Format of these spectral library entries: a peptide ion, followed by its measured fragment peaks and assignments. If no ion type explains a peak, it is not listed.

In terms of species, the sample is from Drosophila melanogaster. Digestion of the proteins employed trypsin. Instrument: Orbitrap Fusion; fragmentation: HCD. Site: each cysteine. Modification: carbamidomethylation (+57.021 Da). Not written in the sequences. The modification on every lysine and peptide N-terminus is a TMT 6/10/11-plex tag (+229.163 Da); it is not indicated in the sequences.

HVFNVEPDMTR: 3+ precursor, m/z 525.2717
112.087	11	imm. R-NH3
120.081	67	imm. F
158.092	12	y1-NH3+
175.118	37	y1+
185.092	12	int(PD-CO)
213.087	17	int(PD)
230.170	55	intact tag
233.652	11	b2++
259.140	18	y2-NH3+
276.167	10	y2+
307.186	12	b3++
310.146	8	y5++
339.235	10	a1+
364.207	36	b4++
367.229	100	b1+
407.206	39	y3+
438.304	10	a2+
466.298	64	b2+
522.234	24	y4+
613.366	20	b3+
619.286	82	y5+
727.406	35	b4+
730.318	13	y6-H2O+
748.328	12	y6+
Match confidence: 99%

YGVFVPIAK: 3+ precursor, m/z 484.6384
120.081	44	imm. F
183.149	50	int(PI-CO)
211.144	23	int(PI)
376.277	31	y1+
447.312	100	y2+
450.255	32	b2+
521.329	33	a3+
549.324	89	b3+
560.396	44	y3+
657.450	53	y4+
668.399	29	a4+
696.391	52	b4+
Match confidence: 99%

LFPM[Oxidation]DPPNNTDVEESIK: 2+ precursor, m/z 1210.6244
230.169	100	intact tag
315.260	20	a1+
343.253	59	b1+
376.275	38	y1+
462.328	24	a2+
490.322	46	b2+
576.392	24	y3+
639.272	14	int(PPNNTD)
705.432	10	y4+
785.438	82	b5-CH4SO+
786.407	10	y12++
834.475	11	y5+
849.433	21	b5+
933.547	14	y6+
1178.620	10	parent-CH4SO++
1263.657	8	y9+
1377.706	8	y10+
1474.764	9	y11+
1571.810	48	y12+
Match confidence: 99%